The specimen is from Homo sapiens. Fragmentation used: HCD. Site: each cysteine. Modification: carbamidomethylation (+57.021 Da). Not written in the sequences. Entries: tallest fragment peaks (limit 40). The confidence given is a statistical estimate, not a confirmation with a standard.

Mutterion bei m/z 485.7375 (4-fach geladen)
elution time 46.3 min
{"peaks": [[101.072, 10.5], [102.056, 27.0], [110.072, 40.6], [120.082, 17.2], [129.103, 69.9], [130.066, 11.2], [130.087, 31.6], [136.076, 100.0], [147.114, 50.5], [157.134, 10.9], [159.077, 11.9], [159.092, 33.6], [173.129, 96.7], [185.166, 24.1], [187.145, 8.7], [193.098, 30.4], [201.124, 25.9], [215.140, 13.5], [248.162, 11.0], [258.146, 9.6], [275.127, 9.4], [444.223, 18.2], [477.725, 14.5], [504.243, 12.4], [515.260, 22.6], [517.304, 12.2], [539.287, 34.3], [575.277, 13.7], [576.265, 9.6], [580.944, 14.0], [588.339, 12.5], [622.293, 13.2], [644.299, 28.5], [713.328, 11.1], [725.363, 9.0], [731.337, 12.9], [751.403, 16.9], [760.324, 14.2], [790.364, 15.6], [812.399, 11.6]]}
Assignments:
147.114	y1 +K
504.243	y5
575.277	y6 +A
201.124	b2 +TV
129.103	y1-H2O
130.087	y1-NH3
258.146	y2-H2O
130.066	y2-NH3 2+
173.129	a2
102.056	E immonium
110.072	H immonium
159.092	W immonium
Matches: {"TVLTTHHHWDHAGGNEK": "high"}
Modifications: none | Formula: C84H122N28O26 | Theoretical neutral mass: 1938.9085 Da | Intensity explained: 45% | Cleavages seen: 4 of 16 | From protein: Hydroxyacylglutathione hydrolase, mitochondrial (HAGH, Q16775) | Measured neutral mass: 1938.921 Da | Order taken from the database: T1-V2, L3-H11, G13-E16